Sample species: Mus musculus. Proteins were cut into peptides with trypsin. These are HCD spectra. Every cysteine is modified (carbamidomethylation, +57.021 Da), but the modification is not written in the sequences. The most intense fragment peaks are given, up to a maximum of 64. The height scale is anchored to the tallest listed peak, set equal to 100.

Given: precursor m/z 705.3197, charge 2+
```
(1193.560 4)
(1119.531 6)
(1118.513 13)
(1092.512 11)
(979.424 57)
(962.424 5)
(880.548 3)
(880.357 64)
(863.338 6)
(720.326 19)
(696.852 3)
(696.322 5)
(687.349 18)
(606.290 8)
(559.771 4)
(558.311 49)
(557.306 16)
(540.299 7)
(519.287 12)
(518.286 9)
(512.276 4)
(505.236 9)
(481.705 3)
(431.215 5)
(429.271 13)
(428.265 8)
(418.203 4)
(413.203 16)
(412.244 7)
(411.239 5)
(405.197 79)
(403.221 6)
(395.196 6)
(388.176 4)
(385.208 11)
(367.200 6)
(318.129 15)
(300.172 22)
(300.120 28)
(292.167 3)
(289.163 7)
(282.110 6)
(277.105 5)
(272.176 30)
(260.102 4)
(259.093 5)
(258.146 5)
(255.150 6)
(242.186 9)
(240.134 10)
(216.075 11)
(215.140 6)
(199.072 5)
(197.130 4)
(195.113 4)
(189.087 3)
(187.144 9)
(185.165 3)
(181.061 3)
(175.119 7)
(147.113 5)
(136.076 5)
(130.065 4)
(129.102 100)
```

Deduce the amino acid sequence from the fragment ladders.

A neutral mass of 1408.625 Da follows from the precursor at m/z 705.3197 with charge 2+.

y series from the C-terminal end, starting value H2O + H+ (19.018):
y1 175.119: +156.101 = R
y? 289.163: +114.044 = a gap consistent with N, or G + G
y? 418.203: +129.040 = E
y? 505.236: +87.033 = S
y? 606.290: +101.054 = T
y? 720.326: +114.036 = N
y? 880.357: +160.031 = C(+57.02)
y? 979.424: +99.067 = V
y? 1092.512: +113.088 = L/I
y? 1193.560: +101.048 = T
What remains between the final y ion and the whole peptide (MH+)? 216.07 = a gap that may be D + T, or E + S (this step gives no order)

b ladder as read from the N-terminus, with a proton (1.007) as the base:
b? 318.129: +317.122 = a gap that may be M + W (this step gives no order)
b? 431.215: +113.086 = L/I

What the steps support is (216.07 Da)TLVCNTSE(114.044 Da)R; they leave the rest open. I and L are not distinguished.

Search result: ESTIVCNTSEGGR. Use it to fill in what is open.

- ES: calculated 216.075, observed 216.07
- GG: calculated 114.043, observed 114.044
The peptide's calculated mass is 1408.625 Da.

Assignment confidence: firm, 99%
Fragment annotation: 175.119 y1, 289.163 y3, 418.203 y4, 505.236 y5, 606.290 y6, 720.326 y7, 880.357 y8, 979.424 y9, 1092.512 y10, 1193.560 y11, 318.129 b3, 431.215 b4, 863.338 y8-NH3, 481.705 y9-NH3 2+, 199.072 b2-H2O, 300.120 b3-H2O, 413.203 b4-H2O, 512.276 b5-H2O, 189.087 a2, 403.221 a4, 696.322 precursor-H2O 2+